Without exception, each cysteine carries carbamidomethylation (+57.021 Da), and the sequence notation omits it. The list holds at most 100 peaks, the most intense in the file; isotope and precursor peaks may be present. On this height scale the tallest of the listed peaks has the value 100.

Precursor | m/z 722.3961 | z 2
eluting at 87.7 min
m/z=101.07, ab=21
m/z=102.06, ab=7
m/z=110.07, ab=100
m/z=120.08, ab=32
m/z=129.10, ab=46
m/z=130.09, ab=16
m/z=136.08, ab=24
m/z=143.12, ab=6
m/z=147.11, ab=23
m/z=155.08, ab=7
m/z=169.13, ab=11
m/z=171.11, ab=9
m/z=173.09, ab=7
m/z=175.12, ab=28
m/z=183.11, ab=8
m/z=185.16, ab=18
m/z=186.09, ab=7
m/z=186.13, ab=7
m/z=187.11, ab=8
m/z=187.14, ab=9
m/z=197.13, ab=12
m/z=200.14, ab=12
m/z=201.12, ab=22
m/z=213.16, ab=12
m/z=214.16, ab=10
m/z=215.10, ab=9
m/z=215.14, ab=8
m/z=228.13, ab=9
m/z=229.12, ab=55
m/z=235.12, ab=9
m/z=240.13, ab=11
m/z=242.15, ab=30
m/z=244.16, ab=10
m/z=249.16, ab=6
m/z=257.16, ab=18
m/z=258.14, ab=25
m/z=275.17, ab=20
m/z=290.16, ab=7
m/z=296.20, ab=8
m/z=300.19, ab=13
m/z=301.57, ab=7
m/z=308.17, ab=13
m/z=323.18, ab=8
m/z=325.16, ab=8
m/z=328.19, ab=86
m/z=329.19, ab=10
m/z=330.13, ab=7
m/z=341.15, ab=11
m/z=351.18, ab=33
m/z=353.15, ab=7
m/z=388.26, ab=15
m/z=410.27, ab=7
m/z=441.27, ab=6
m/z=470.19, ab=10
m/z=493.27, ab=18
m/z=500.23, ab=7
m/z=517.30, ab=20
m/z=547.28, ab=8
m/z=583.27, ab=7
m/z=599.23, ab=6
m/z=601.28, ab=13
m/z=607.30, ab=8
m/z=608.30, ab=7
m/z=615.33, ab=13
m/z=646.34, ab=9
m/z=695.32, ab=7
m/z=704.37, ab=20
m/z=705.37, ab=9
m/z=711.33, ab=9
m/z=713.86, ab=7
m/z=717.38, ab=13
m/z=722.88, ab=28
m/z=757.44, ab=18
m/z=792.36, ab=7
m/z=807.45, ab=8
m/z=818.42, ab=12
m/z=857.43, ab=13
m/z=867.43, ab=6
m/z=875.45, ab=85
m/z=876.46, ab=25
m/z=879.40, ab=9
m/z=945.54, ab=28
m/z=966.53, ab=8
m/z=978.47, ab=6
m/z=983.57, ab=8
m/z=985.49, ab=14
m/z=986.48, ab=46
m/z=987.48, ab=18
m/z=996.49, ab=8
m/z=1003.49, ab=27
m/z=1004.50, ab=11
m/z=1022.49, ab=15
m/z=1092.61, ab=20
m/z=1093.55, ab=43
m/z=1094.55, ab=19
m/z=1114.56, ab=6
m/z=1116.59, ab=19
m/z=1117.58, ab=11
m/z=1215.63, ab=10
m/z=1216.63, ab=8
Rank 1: LDVLQGTAEEIQK - good
Modifications: none
Elemental formula: C62H106N16O23
Mass error: +11.1 ppm
Share of listed intensity explained: 40%
Cleavages seen: 11 of 12
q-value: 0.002
Protein match: 2,4-dienoyl-CoA reductase, mitochondrial (DPMN_170479, A0A9D4DZC3)
Protein positions: 43-55
Observed mass: 1442.778 Da
Order not shown by the fragments: L1-D2
Assignments:
101.07 imm. Q
102.06 imm. E
129.10 y1-H2O
130.09 y1-NH3
147.11 y1
201.12 a2
229.12 b2
257.16 y2-H2O
258.14 y2-NH3
275.17 y2
300.19 a3
328.19 b3
329.19 b3 isotope
330.13 int. AEE
388.26 y3
441.27 b4
517.30 y4
646.34 y5
717.38 y6
818.42 y7
857.43 y8-H2O
875.45 y8
876.46 y8 isotope
985.49 y9-H2O
986.48 y9-NH3
987.48 y9-NH3 isotope
1116.59 y10

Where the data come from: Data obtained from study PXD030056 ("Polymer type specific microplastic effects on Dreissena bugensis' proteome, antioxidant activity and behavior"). Sample source (organism): Dreissena rostriformis bugensis. Recorded for this sample: material: digestive gland. Proteins were subjected to digestion with trypsin. Instrument | Q Exactive HF-X.